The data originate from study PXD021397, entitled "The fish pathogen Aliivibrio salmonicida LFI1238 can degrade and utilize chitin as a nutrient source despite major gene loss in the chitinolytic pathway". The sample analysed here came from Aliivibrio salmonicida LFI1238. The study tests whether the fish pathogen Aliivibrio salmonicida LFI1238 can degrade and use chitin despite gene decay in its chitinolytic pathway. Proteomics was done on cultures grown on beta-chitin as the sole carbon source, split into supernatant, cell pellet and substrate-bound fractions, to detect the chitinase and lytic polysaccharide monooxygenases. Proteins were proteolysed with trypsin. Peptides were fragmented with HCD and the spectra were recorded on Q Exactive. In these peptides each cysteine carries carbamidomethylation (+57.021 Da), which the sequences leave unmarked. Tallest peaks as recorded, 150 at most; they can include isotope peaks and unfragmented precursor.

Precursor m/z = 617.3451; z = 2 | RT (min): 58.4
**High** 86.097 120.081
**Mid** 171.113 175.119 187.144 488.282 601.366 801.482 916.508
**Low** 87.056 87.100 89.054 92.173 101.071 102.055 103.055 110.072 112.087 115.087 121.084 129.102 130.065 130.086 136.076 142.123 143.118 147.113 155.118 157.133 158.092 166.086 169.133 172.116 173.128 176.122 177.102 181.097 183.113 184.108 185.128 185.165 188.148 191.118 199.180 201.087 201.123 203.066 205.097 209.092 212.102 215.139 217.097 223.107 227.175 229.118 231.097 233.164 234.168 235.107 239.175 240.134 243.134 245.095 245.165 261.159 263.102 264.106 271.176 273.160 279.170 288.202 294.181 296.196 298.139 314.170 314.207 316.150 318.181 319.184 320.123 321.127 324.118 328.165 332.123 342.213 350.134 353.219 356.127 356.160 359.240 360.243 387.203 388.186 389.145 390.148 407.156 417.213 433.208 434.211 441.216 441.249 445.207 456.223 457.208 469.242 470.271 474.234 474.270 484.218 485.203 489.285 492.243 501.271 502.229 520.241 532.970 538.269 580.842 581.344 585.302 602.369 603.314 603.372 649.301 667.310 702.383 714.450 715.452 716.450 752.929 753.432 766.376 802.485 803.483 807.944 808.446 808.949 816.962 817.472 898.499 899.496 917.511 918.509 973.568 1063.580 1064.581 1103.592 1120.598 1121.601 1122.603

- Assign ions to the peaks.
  {"175.119": "y1 +R", "288.202": "y2 +I", "359.240": "y3 +A", "488.282": "y4 +E", "601.366": "y5 +L", "714.450": "y6 +I", "801.482": "y7 +S", "916.508": "y8 +D", "1063.580": "y9 +F", "1120.598": "y10 +G", "171.113": "b2 +IG", "318.181": "b3 +F", "433.208": "b4 +D", "520.241": "b5 +S", "158.092": "y1-NH3", "271.176": "y2-NH3", "342.213": "y3-NH3", "470.271": "y4-H2O", "898.499": "y8-H2O", "502.229": "b5-H2O", "143.118": "a2", "492.243": "a5", "157.133": "internal AI-CO", "173.128": "internal SI-CO", "177.102": "internal GF-CO", "183.113": "internal SI-H2O", "185.128": "internal AI", "199.180": "internal IL-CO", "201.087": "internal EA", "201.123": "internal SI", "203.066": "internal DS", "205.097": "internal GF", "215.139": "internal LE-CO", "227.175": "internal IL", "235.107": "internal FD-CO", "243.134": "internal LE", "263.102": "internal FD", "296.196": "internal SIL-H2O", "298.139": "internal DSI-H2O", "314.170": "internal LEA", "314.207": "internal SIL", "316.150": "internal DSI", "320.123": "internal GFD", "332.123": "internal FDS-H2O", "350.134": "internal FDS", "407.156": "internal GFDS", "86.097": "imm. L/I", "102.055": "imm. E", "112.087": "imm. R-NH3", "120.081": "imm. F", "87.100": "imm. L/I isotope", "121.084": "imm. F isotope", "172.116": "b2 isotope", "176.122": "y1 isotope", "264.106": "internal FD isotope", "319.184": "b3 isotope", "321.127": "internal GFD isotope", "360.243": "y3 isotope", "434.211": "b4 isotope", "489.285": "y4 isotope", "602.369": "y5 isotope", "603.372": "y5 2nd isotope", "715.452": "y6 isotope", "716.450": "y6 2nd isotope", "802.485": "y7 isotope", "803.483": "y7 2nd isotope", "899.496": "y8-H2O isotope", "917.511": "y8 isotope", "918.509": "y8 2nd isotope", "1064.581": "y9 isotope", "1121.601": "y10 isotope", "1122.603": "y10 2nd isotope"}

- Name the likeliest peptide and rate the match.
  IGFDSILEAIR (99%)

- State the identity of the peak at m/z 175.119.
  That's y1 at m/z 175.119, in other words the last residue (R), charge 1+.

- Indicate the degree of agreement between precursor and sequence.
  theoretical_mz=617.3455; error=-0.7 ppm.

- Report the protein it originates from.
  Uncharacterized protein (VSAL_I1593, B6ELW0), residues 93 to 103.

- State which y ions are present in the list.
  y1, y2, y3, y4, y5, y6, y7, y8, y9 and y10.